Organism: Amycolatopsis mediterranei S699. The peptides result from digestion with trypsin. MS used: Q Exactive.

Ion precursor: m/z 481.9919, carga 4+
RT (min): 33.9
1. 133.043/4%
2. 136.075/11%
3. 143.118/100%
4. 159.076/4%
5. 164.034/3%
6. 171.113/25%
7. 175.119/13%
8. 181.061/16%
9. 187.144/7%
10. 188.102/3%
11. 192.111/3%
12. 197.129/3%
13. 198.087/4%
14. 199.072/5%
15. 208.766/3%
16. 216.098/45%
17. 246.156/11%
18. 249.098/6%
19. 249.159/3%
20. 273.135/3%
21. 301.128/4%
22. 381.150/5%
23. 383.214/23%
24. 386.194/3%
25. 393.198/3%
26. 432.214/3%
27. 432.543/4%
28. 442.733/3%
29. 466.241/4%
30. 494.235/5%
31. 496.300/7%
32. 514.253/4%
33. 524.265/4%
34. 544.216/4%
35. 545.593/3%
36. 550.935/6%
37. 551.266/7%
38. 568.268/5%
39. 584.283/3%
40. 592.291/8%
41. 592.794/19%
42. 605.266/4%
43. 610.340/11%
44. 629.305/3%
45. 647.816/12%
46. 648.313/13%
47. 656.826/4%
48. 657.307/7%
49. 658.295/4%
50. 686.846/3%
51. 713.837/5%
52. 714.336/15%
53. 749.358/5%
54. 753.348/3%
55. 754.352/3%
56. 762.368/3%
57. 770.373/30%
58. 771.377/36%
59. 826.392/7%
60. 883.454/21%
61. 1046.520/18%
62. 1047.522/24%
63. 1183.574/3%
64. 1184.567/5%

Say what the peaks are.
175.119	y1+ +R
246.156	y2+ +A
383.214	y3+ +H
192.111	y3++
496.300	y4+ +I
610.340	y5+ +N
770.373	y6+ +C[Carbamidomethyl]
883.454	y7+ +I
1046.520	y8+ +Y
1183.574	y9+ +H
592.291	y9++
713.837	y11++ +DQ
171.113	b2+ +AV
584.283	b15+++
753.348	y6-NH3+
647.816	y10-NH3++
143.118	a2+
188.102	internal-SQ-CO
198.087	internal-SQ-H2O
216.098	internal-SQ
273.135	internal-HY-CO
301.128	internal-HY
381.150	internal-DQH
494.235	internal-IDQH
544.216	internal-DQHY
133.043	C(cam) immonium
136.075	Y immonium
648.313	y10-NH3++ iso1

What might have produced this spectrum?
AVSQIDQHYIC[Carbamidomethyl]NIHAR (confidence 0.99)

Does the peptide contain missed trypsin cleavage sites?
No site was missed.